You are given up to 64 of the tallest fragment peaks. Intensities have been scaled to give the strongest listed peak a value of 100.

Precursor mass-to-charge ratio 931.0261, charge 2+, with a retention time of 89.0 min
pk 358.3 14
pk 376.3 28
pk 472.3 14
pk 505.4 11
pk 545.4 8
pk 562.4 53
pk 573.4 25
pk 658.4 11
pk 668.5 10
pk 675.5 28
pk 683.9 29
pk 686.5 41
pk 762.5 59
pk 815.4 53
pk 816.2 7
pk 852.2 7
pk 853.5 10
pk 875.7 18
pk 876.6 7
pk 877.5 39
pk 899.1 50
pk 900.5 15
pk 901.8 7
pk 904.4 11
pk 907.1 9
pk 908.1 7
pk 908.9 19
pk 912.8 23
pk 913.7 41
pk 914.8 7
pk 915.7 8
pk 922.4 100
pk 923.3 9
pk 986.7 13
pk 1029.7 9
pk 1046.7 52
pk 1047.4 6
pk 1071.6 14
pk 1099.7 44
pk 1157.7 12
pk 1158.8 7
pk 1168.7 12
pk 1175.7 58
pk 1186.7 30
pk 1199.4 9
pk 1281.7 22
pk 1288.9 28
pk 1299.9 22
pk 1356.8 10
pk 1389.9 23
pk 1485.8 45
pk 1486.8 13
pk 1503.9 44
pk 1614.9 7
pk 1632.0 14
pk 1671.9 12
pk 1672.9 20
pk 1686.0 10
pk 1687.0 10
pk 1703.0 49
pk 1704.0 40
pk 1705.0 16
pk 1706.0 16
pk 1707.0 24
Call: (tmt)-QNTIENGLSLGEK(tmt) (prob. 0.99)
Mods: a TMT 6/10/11-plex tag on the N-terminus and a TMT 6/10/11-plex tag on K13 | Theoretical neutral mass: 1860.0358 Da | Mass error: +1.0 ppm | Bond coverage: 11 of 12 | Taxon: Homo sapiens | Order not fixed by the main ion series: N6-G7
Interpreted peaks:
precursor-H2O++ 922.4
y5 762.5
y9 1175.7
y3 562.4
b5 815.4
y8 1046.7
b12 1485.8
b8 1099.7
y12 1503.9
b4 686.5
b9 1186.7
y4 675.5
y1 376.3
y10 1288.9
b3 573.4
y11 1389.9
b10-H2O 1281.7
b10 1299.9
y6 875.7
b1 358.3
b2 472.3
a8 1071.6
b7 986.7
b12 iso1 1486.8
y9-H2O 1157.7
b9-H2O 1168.7
y2 505.4
a4 or y4-NH3 658.4
b11 1356.8
b4-H2O 668.5
y8-NH3 1029.7
a3 or y3-NH3 545.4
y7-NH3 915.7
y6 iso1 876.6

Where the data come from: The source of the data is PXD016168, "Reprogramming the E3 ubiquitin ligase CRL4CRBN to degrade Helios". Sample organism: Homo sapiens. Sample details: run type: fraction series; strain: Jurkat; material: cells; health: T-cell acute lymphoblastic leukemia cell line; time: 4 hours; tmt channels: vehicle (DMSO) x3, ALV1 1 µM, ALV2 1 µM; fraction: 16. The digestion used trypsin. Spectra were recorded on Orbitrap Fusion Lumos using CID fragmentation. Fragments were measured at unit resolution, so match them within 0.5 m/z.